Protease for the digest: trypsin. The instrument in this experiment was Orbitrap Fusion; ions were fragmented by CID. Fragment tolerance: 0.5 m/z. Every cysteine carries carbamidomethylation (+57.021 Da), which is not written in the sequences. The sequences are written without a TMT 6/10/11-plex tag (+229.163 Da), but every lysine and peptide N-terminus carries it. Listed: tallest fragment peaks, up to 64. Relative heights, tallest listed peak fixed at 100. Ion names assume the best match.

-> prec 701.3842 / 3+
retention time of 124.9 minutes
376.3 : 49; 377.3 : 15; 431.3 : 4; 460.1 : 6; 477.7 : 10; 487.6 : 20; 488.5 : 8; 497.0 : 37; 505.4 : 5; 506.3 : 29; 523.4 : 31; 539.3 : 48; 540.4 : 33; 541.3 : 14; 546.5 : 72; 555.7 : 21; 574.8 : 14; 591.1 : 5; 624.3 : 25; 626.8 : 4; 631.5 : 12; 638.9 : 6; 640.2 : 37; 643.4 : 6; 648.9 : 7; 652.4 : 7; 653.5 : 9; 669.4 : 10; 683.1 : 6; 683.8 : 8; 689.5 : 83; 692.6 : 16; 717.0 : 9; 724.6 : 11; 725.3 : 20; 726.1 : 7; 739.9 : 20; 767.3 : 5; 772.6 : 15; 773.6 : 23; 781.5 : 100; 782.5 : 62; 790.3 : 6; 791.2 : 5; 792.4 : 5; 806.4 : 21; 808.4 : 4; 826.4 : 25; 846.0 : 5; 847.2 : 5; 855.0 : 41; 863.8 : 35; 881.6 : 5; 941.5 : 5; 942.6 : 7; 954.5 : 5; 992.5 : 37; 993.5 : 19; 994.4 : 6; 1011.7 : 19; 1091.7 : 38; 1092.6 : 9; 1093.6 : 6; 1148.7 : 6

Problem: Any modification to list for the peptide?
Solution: Modifications to report: none.

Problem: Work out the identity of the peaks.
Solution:
376.3 y1
523.4 y2
624.3 y3
826.4 y5
954.5 y6
477.7 y6^2
1011.7 y7
555.7 y8^2
648.9 y9^2
643.4 b4
806.4 b5
992.5 b6
1091.7 b7
546.5 b7^2
1148.7 b8
574.8 b8^2
638.9 b9^2
739.9 b11^2
863.8 b13^2
505.4 y2-H2O
808.4 y5-H2O
539.3 b3-NH3
781.5 b12-H2O^2
855.0 b13-H2O^2
506.3 y7^2 or y2-NH3
377.3 y1 13C
993.5 b6 13C
1092.6 b7 13C

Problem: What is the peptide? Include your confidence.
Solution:
  VLNSYWVGQDSTFK | confident

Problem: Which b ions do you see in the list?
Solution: b4, b5, b6, b7, b8, b9, b11 and b13.

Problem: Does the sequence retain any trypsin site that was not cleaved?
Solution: None.